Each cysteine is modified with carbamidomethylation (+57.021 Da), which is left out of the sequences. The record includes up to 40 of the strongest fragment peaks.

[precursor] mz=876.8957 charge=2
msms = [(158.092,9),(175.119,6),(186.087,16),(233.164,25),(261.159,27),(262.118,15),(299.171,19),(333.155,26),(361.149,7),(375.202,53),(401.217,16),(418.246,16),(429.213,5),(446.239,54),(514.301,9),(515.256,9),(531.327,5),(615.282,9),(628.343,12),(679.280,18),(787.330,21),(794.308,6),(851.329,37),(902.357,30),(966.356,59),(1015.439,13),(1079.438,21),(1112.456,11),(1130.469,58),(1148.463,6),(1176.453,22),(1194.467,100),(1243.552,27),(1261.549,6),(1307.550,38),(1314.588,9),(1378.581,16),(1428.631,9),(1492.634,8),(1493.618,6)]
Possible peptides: unidentified

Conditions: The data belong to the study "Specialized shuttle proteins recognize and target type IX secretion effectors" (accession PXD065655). Sample organism: Flavobacterium johnsoniae. Sample conditions: strain: CJ1827 (streptomycin-resistant derivative of ATCC 17061); material: cell lysate; medium: Casitone Yeast Extract (CYE); extract: anti-GFP co-immunoprecipitation after DSSO cross-linking. Enzyme used for proteolysis: trypsin. The instrument in this experiment was Q Exactive Plus. Processing: isotope clusters collapsed and converted to charge 1; other peaks left as measured.